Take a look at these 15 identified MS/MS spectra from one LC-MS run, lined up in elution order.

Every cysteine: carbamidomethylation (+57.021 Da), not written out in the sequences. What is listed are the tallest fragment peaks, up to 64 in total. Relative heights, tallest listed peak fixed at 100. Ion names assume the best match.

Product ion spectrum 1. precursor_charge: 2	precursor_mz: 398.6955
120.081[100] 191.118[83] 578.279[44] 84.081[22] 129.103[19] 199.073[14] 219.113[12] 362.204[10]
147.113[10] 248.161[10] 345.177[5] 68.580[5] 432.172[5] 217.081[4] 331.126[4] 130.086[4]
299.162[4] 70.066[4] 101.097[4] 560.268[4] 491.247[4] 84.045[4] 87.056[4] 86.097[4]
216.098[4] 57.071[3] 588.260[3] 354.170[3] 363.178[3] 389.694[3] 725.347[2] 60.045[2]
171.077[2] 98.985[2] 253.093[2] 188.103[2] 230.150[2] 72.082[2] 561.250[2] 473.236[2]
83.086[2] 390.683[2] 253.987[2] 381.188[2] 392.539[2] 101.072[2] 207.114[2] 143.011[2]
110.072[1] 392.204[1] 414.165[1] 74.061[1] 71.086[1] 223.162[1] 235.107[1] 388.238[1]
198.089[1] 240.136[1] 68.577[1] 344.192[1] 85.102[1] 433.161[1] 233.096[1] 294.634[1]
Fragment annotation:
147.113,y1 +K
248.161,y2 +T
362.204,y3 +N
491.247,y4 +E
578.279,y5 +S
725.347,y6 +F
363.178,y6^2+
219.113,b2 +AF
129.103,y1-H2O
130.086,y1-NH3
230.150,y2-H2O
344.192,y3-H2O
345.177,y3-NH3
473.236,y4-H2O
560.268,y5-H2O
561.250,y5-NH3
354.170,y6-H2O^2+
191.118,a2
389.694,parent-H2O^2+
188.103,int(NT-CO)
198.089,int(NT-H2O)
199.073,int(SE-H2O)
207.114,int(FS-CO)
216.098,int(NT)
217.081,int(SE)
235.107,int(FS)
331.126,int(SEN)
432.172,int(SENT)
60.045,S immonium
74.061,T immonium
84.045,E-H2O immonium
84.081,K-NH3 immonium
87.056,N immonium
120.081,F immonium
Peptide candidates:
1. AFSENTK 99%
Modifications: none; Monoisotopic mass: 795.3763 Da; Source protein: Transketolase (tkt, P66962); Residues: 197-203

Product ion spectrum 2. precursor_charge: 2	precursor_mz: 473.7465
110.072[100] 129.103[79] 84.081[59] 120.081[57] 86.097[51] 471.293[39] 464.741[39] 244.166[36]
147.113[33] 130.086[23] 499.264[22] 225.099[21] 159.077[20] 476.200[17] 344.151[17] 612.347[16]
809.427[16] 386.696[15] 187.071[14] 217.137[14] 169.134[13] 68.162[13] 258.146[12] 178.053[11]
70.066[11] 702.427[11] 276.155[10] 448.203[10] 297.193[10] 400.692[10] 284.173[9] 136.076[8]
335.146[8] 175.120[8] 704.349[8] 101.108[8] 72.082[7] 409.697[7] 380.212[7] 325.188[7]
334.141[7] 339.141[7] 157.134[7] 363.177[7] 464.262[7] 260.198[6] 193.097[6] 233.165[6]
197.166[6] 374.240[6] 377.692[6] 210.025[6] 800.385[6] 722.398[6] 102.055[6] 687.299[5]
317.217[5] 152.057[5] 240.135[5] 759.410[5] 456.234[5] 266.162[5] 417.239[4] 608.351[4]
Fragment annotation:
147.113,y1 +K
260.198,y2 +I
317.217,y3 +G
374.240,y4 +G
471.293,y5 +P
608.351,y6 +H
722.398,y7 +N
809.427,y8 +S
225.099,b2 +HS
339.141,b3 +N
476.200,b4 +H
687.299,b7 +PGG
344.151,b7^2+
800.385,b8 +I
400.692,b8^2+
129.103,y1-H2O
130.086,y1-NH3
335.146,b7-H2O^2+
448.203,a4
464.741,parent-H2O^2+
325.188,int(PGGI)
70.066,P immonium
84.081,K-NH3 immonium
86.097,L/I immonium
101.108,K immonium
110.072,H immonium
Peptide candidates:
1. HSNHPGGIK 99%
Modifications: none; Monoisotopic mass: 945.4781 Da; Source protein: Large ribosomal subunit protein uL13 (rplM, Q99S51); Residues: 78-86

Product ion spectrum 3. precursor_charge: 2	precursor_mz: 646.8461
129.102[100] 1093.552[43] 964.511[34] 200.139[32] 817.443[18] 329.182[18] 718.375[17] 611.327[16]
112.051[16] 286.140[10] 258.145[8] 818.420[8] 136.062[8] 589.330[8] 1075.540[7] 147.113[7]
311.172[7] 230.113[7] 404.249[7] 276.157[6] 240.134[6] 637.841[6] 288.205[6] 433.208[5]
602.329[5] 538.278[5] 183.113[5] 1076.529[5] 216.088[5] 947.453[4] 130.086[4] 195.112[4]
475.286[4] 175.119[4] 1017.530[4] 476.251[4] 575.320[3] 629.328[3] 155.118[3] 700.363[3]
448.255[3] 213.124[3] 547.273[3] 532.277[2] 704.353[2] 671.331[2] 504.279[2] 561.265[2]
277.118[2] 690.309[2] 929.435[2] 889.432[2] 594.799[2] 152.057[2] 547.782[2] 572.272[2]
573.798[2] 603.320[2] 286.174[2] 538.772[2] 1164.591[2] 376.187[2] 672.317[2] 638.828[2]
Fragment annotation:
147.113,y1 +K
276.157,y2 +E
404.249,y3 +K
475.286,y4 +A
589.330,y5 +N
718.375,y6 +E
817.443,y7 +V
964.511,y8 +F
1093.552,y9 +E
547.273,y9^2+
611.327,y10^2+ +K
200.139,b2 +AK
329.182,b3 +E
476.251,b4 +F
575.320,b5 +V
704.353,b6 +E
889.432,b8 +NA
1017.530,b9 +K
573.798,b10^2+ +E
129.102,y1-H2O
130.086,y1-NH3
258.145,y2-H2O
700.363,y6-H2O
1075.540,y9-H2O
1076.529,y9-NH3
538.278,y9-H2O^2+
538.772,y9-NH3^2+
602.329,y10-H2O^2+
183.113,b2-NH3
311.172,b3-H2O
448.255,a4
637.841,parent-H2O^2+
277.118,int(EF)
376.187,int(EFV)
504.279,int(KEFV)
Peptide candidates:
1. AKEFVENAKEK 99%
Modifications: none; Monoisotopic mass: 1291.6772 Da; Source protein: UPF0337 protein SAV0840 (SAV0840, Q99VG5); Residues: 40-50

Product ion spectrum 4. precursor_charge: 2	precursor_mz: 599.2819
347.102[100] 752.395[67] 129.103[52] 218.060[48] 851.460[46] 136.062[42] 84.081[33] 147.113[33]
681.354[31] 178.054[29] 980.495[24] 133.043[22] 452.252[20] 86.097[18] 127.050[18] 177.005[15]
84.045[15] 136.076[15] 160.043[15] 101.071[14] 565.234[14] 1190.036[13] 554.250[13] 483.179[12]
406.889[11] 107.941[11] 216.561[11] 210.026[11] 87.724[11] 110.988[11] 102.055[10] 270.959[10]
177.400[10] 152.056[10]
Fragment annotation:
147.113,y1 +K
452.252,y4 +SAF
681.354,y6 +TQ
752.395,y7 +A
851.460,y8 +V
980.495,y9 +E
218.060,b2 +CG
347.102,b3 +E
129.103,y1-H2O
133.043,a1
84.045,E-H2O immonium
84.081,K-NH3 immonium
101.071,Q immonium
102.055,E immonium
Peptide candidates:
1. CGEVATQSAFK 99%
Modifications: only the fixed ones; Monoisotopic mass: 1196.5496 Da

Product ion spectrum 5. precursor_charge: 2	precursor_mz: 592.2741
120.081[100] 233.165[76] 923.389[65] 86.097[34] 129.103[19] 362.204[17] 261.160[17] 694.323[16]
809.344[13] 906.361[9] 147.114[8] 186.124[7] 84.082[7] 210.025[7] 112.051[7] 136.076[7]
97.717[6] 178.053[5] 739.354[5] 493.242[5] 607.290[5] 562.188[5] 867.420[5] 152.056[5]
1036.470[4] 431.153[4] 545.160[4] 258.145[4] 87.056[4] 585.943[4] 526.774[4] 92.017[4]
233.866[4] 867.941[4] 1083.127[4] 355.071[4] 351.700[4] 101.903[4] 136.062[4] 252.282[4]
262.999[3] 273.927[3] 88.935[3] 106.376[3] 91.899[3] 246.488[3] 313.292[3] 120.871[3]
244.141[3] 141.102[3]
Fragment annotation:
147.114,y1 +K
362.204,y3 +SQ
493.242,y4 +M
607.290,y5 +N
694.323,y6 +S
809.344,y7 +D
923.389,y8 +N
1036.470,y9 +L
261.160,b2 +FL
129.103,y1-H2O
258.145,y2-NH3
906.361,y8-NH3
233.165,a2
431.153,int(NDSN)
84.082,K-NH3 immonium
86.097,L/I immonium
87.056,N immonium
120.081,F immonium
Peptide candidates:
1. FLNDSNMSQK 99%
Modifications: none; Monoisotopic mass: 1182.5339 Da

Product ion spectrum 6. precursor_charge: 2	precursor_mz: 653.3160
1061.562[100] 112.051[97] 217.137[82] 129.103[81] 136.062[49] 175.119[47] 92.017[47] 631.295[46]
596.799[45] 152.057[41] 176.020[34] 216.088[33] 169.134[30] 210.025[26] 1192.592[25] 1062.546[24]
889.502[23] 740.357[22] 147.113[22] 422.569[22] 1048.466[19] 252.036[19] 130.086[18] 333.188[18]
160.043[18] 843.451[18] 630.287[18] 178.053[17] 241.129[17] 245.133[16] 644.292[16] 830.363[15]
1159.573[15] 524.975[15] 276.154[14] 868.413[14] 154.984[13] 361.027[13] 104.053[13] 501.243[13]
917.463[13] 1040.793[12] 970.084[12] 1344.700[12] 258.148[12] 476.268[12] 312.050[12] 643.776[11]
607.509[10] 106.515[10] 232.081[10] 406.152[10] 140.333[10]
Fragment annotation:
175.119,y1 +R
476.268,y4 +VMA
1048.466,y9
501.243,b4
630.287,b5 +E
830.363,b7 +AE
241.129,b2-NH3
104.053,M immonium
Peptide candidates:
1. TRNEEAEVMAR 90%
Modifications: none; Monoisotopic mass: 1304.6143 Da

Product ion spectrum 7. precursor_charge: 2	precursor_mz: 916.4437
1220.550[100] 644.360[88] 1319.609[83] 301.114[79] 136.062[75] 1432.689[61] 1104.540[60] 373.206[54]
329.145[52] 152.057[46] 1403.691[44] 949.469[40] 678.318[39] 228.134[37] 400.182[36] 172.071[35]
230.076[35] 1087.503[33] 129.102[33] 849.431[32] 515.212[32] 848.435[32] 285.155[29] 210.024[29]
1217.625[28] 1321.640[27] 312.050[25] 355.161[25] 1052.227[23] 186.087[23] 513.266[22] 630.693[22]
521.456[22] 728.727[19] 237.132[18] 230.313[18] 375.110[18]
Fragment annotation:
373.206,y3 +PEK
1220.550,y11
1319.609,y12 +V
1432.689,y13 +I
172.071,b2 +GN
301.114,b3 +E
400.182,b4 +V
513.266,b5 +I
129.102,y1-H2O
Peptide candidates:
1. GNEVIVSMNEVEGTPEK 90%
Modifications: none; Monoisotopic mass: 1830.8669 Da; Source protein: Pyruvate kinase (pyk, Q99TG5); Residues: 87-103

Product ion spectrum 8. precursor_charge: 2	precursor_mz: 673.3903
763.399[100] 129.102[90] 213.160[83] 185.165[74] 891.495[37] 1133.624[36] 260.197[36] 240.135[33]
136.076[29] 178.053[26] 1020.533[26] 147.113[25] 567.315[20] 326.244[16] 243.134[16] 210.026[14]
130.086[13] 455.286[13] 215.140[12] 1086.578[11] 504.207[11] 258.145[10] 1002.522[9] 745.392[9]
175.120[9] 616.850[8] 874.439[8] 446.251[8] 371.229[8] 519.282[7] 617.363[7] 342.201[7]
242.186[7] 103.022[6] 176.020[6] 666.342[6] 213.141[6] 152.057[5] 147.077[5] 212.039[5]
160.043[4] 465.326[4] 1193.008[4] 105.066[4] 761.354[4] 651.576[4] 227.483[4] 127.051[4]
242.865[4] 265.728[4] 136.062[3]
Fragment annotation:
147.113,y1 +K
260.197,y2 +L
519.282,y5 +GSD
666.342,y6 +F
763.399,y7 +P
891.495,y8 +K
446.251,y8^2+
1020.533,y9 +E
1133.624,y10 +I
567.315,y10^2+
616.850,y11^2+ +V
213.160,b2 +LV
326.244,b3 +I
455.286,b4 +E
1086.578,b10
129.102,y1-H2O
130.086,y1-NH3
242.186,y2-H2O
745.392,y7-H2O
1002.522,y9-H2O
185.165,a2
215.140,int(IE-CO)
240.135,int(EK-H2O)
243.134,int(IE)
258.145,int(EK)
342.201,int(VIE)
371.229,int(IEK)
504.207,int(PFGSD)
Peptide candidates:
1. LVIEKPFGSDLK 99%
Modifications: none; Monoisotopic mass: 1344.7653 Da

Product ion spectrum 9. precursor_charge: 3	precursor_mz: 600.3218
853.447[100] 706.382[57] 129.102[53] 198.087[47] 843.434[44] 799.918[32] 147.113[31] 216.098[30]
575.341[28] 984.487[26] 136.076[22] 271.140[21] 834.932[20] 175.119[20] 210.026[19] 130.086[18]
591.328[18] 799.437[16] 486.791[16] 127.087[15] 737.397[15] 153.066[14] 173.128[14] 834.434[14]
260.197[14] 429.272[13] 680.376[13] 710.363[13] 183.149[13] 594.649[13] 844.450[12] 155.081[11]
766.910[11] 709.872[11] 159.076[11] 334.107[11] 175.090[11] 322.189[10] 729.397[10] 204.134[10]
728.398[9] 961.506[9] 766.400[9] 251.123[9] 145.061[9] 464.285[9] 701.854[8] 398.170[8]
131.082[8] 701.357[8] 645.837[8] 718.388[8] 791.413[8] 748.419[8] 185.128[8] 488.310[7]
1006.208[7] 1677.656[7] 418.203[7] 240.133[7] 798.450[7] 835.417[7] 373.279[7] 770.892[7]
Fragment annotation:
175.119,y1 +R
322.189,y2 +F
680.376,y5 +TKE
737.397,y6 +G
718.388,y12^2+
799.918,y13^2+ +Y
843.434,y14^2+ +S
961.506,b8
709.872,y12-NH3^2+
791.413,y13-NH3^2+
834.434,y14-H2O^2+
834.932,y14-NH3^2+
173.128,a2
594.649,parent-NH3^3+
136.076,Y immonium
Peptide candidates:
1. LSYIRDVNTGTKEFR 99%
Modifications: none; Monoisotopic mass: 1797.9373 Da; Source protein: Uracil phosphoribosyltransferase (upp, P67395); Residues: 16-30
Another precursor seems to contribute: GSAMFMSDLIK (2+, m/z 600.29): b2 145.061, y1 147.113, b3 216.098, y2 260.197, y3 373.279, y4 488.310, y5 575.341, y6 706.382, y7 853.447, y8 984.487

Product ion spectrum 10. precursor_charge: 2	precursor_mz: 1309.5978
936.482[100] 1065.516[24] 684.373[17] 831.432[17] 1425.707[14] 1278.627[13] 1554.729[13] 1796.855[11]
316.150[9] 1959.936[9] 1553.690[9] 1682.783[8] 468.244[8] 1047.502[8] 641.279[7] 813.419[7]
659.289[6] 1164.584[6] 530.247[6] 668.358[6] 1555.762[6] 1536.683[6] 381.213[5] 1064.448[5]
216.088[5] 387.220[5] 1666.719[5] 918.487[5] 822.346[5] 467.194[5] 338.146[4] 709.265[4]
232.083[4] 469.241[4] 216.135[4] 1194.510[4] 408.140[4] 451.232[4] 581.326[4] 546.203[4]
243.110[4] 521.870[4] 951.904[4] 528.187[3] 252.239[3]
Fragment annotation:
381.213,y3 +KFS
468.244,y4 +S
581.326,y5 +L
668.358,y6 +S
936.482,y9 +PGN
1065.516,y10 +E
1164.584,y11 +V
1278.627,y12 +N
1425.707,y13 +F
1554.729,y14 +E
1682.783,y15 +Q
1796.855,y16 +N
1959.936,y17 +Y
316.150,b3 +LSD
530.247,b5 +VD
659.289,b6 +E
822.346,b7 +Y
1064.448,b9 +NQ
1553.690,b13
1047.502,y10-H2O
641.279,b6-H2O
216.135,int(SK)
243.110,int(NQ)
408.140,int(DEY)
469.241,int(PGNSL)
Peptide candidates:
1. LSDVDEYNQEFNVEPGNSLSKFS 99%
Modifications: none; Monoisotopic mass: 2617.1820 Da

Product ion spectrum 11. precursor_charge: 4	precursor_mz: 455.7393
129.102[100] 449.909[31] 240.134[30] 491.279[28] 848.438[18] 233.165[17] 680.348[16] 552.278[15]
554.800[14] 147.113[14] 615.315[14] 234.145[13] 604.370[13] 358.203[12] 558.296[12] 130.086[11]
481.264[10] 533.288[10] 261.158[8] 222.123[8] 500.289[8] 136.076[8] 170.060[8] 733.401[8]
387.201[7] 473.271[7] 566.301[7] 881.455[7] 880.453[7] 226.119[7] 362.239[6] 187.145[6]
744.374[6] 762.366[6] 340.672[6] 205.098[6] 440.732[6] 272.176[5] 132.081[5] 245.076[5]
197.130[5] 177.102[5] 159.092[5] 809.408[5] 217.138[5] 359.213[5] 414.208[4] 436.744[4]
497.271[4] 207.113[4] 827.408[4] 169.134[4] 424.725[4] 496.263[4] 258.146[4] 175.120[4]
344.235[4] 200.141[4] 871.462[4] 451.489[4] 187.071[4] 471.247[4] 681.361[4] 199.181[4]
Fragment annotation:
147.113,y1 +K
261.158,y2 +N
552.278,y5 +GSF
809.408,y7 +EK
880.453,y8 +A
440.732,y8^2+
497.271,y9^2+ +I
496.263,y13^3+
558.296,y15^3+ +GE
205.098,b2 +FG
827.408,b7
414.208,b7^2+
129.102,y1-H2O
130.086,y1-NH3
177.102,a2
451.489,parent-NH3^4+
881.455,y8 13C
Peptide candidates:
1. FGEKVEHIAEKGSFNK 99%
Modifications: none; Monoisotopic mass: 1818.9264 Da

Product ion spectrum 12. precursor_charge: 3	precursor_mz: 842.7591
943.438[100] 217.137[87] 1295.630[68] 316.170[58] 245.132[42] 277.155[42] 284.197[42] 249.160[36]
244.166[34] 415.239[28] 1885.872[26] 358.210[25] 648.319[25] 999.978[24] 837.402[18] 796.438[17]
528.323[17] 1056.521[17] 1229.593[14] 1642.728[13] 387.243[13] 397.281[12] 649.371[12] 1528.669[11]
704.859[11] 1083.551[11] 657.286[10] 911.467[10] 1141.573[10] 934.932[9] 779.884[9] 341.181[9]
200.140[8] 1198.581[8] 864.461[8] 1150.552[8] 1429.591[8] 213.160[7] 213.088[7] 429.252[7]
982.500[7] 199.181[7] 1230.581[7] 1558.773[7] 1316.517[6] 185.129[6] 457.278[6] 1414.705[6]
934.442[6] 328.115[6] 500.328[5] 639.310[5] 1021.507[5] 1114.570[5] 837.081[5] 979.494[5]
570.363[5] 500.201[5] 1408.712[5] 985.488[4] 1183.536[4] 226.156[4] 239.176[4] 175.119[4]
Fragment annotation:
244.166,y2 +PK
358.210,y3 +N
457.278,y4 +V
570.363,y5 +L
864.461,y7 +YM
979.494,y8 +D
1229.593,y10 +SY
1414.705,y12 +GK
1558.773,y14 +GS
779.884,y14^2+
837.402,y15^2+ +D
1885.872,y17 +PD
943.438,y17^2+
999.978,y18^2+ +I
1056.521,y19^2+ +L
1141.573,y21^2+ +AV
245.132,b2 +MI
316.170,b3 +A
415.239,b4 +V
528.323,b5 +L
226.156,y2-H2O
341.181,y3-NH3
934.932,y17-NH3^2+
217.137,a2
387.243,a4
500.328,a5
837.081,parent-NH3^3+
185.129,int(IA)
213.088,int(PD)
213.160,int(VL)
284.197,int(IAV)
328.115,int(PDD)
397.281,int(IAVL)
Peptide candidates:
1. MIAVLIPDDGSGKSYDYMLVNPK 99%
Modifications: none; Monoisotopic mass: 2525.2546 Da

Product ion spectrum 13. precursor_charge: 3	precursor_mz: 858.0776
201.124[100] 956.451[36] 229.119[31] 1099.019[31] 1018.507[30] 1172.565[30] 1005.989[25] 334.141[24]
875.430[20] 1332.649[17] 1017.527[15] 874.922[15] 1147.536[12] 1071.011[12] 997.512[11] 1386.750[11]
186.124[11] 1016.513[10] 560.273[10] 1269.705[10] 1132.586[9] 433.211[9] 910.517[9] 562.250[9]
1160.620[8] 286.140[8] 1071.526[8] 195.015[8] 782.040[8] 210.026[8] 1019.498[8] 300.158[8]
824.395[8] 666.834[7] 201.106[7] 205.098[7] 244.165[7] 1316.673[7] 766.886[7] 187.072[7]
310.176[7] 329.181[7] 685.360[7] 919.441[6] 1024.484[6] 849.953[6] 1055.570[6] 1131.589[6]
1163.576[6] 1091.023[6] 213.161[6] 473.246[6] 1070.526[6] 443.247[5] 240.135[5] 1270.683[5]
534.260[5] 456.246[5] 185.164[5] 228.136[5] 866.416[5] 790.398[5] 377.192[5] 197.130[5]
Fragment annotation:
310.176,y2 +YK
473.246,y3 +Y
560.273,y4 +S
1147.536,y10
1332.649,y12 +GK
666.834,y12^2+
766.886,y14^2+ +SI
874.922,y16^2+ +TD
956.451,y17^2+ +Y
1005.989,y18^2+ +V
1070.526,y19^2+ +E
1099.019,y20^2+ +G
1172.565,y21^2+ +F
782.040,y21^3+
229.119,b2 +DI
433.211,b4 +FG
562.250,b5 +E
824.395,b7 +VY
866.416,y16-NH3^2+
201.124,a2
534.260,a5
186.124,int(GK)
187.072,int(GE)
205.098,int(FG)
286.140,int(GEV)
334.141,int(FGE)
875.430,y16^2+ 13C
Peptide candidates:
1. DIFGEVYTDSIGKEGTKGDSYYK 99%
Modifications: none; Monoisotopic mass: 2571.2017 Da

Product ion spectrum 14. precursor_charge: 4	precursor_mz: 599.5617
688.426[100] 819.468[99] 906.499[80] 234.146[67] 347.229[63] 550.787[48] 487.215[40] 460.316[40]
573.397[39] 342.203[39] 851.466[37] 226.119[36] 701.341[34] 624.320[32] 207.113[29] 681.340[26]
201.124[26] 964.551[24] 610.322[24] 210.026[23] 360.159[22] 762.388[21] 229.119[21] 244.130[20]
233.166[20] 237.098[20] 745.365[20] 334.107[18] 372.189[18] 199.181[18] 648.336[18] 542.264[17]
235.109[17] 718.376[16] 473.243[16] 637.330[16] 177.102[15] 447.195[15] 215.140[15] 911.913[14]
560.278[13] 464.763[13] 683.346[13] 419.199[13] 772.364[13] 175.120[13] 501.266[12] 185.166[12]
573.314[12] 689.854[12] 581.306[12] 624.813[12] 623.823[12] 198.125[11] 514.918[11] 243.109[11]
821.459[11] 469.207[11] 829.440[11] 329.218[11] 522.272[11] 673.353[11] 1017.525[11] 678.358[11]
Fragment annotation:
234.146,y2 +SK
347.229,y3 +L
460.316,y4 +L
573.397,y5 +L
688.426,y6 +D
819.468,y7 +M
906.499,y8 +S
648.336,y11^2+ +FNQ
244.130,b2 +DK
372.189,b4 +GA
487.215,b5 +D
701.341,b7 +IT
829.440,b8 +K
464.763,b9^2+ +V
522.272,b10^2+ +D
550.787,b11^2+ +G
624.320,b12^2+ +F
681.340,b13^2+ +N
745.365,b14^2+ +Q
911.913,b17^2+ +SMD
329.218,y3-H2O
1017.525,y9-NH3
226.119,b2-H2O
469.207,b5-H2O
235.109,b5-H2O^2+
683.346,b7-H2O
542.264,b11-NH3^2+
673.353,a7
201.124,int(LS)
215.140,int(IT)
229.119,int(DI)
243.109,int(NQ)
334.107,int(SMD)
342.203,int(DLL)
360.159,int(MDL)
447.195,int(SMDL)
473.243,int(MDLL)
Peptide candidates:
1. DKGADITKVDGFNQSMDLLLSK 99%
Modifications: none; Monoisotopic mass: 2394.2101 Da

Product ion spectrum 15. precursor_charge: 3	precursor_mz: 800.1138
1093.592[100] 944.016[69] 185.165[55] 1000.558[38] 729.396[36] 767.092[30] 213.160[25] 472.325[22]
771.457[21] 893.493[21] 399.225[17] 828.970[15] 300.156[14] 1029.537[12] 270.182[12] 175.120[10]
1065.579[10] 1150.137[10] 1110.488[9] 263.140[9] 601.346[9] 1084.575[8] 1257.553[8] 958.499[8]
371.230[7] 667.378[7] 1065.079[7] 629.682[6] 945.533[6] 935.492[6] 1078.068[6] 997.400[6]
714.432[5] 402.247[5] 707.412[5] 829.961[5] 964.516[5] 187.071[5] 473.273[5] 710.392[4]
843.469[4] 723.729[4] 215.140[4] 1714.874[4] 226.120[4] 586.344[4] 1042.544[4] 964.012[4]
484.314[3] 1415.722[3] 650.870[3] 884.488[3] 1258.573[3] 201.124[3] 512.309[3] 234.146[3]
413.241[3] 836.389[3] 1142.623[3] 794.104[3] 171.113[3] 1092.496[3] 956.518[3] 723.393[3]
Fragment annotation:
175.120,y1 +R
472.325,y4 +AIL
586.344,y10^2+
650.870,y11^2+ +E
707.412,y12^2+ +L
771.457,y13^2+ +K
828.970,y14^2+ +D
893.493,y15^2+ +E
944.016,y16^2+ +T
1000.558,y17^2+ +I
1065.079,y18^2+ +E
710.392,y18^3+
1093.592,y19^2+ +G
729.396,y19^3+
1150.137,y20^2+ +L
767.092,y20^3+
213.160,b2 +VL
270.182,b3 +G
399.225,b4 +E
512.309,b5 +I
964.012,b17^2+
884.488,y15-H2O^2+
1084.575,y19-H2O^2+
185.165,a2
371.230,a4
484.314,a5
794.104,parent-H2O^3+
171.113,int(LG)
187.071,int(GE)
215.140,int(IT)
300.156,int(LGE)
413.241,int(LGEI)
964.516,b17^2+ 13C
1065.579,y18^2+ 13C
Peptide candidates:
1. VLGEITEDKLEIVRESDAILR 99%
Modifications: none; Monoisotopic mass: 2397.3115 Da; Source protein: GMP synthase [glutamine-hydrolyzing] (guaA, P64296); Residues: 400-420

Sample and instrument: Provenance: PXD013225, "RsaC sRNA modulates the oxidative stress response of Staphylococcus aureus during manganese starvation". Species sampled: Staphylococcus aureus. The study examines how the atypical small RNA RsaC of Staphylococcus aureus controls the oxidative stress response, manganese import and nutritional immunity. Label-free proteomics compared cytoplasmic proteins of tested strains grown for 6 h in BHI or in manganese-depleted (chelex-treated) BHI with or without added MnCl2. Experimental condition: material: cytoplasmic proteins; method: label-free nanoLC-MS/MS. Protease for the digest: trypsin.